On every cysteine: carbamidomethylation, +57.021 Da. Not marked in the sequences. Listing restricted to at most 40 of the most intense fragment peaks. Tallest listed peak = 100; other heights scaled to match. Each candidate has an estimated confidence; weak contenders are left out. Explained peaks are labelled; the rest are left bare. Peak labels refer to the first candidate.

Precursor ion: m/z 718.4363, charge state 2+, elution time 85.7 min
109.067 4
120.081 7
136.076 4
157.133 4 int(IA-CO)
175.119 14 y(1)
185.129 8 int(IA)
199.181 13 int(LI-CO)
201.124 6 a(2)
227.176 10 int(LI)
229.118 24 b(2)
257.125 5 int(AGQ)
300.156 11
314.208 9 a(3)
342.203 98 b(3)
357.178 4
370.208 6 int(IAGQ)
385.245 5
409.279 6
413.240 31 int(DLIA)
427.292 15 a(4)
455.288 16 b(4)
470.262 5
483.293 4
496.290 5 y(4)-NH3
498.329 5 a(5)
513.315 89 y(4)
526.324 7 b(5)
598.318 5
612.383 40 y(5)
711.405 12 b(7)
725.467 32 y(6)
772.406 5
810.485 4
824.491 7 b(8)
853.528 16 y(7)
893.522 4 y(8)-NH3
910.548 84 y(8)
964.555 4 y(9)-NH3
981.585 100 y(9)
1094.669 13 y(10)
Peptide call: LDLIAGQIVPQIR
ID confidence: 99%
Calculated mass: 1434.8558 Da; Mass error: +1.5 ppm; Bonds covered: 9 of 12; Protein's organism: Pristionchus pacificus; Stretches of unproven order: L1-D2, P10-I12

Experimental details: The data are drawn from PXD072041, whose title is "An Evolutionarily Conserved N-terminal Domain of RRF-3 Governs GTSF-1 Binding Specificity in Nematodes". Species in the dataset: Caenorhabditis briggsae and Pristionchus pacificus. The sample was digested using trypsin. Fragmentation was carried out by HCD, with Q Exactive Plus as the instrument.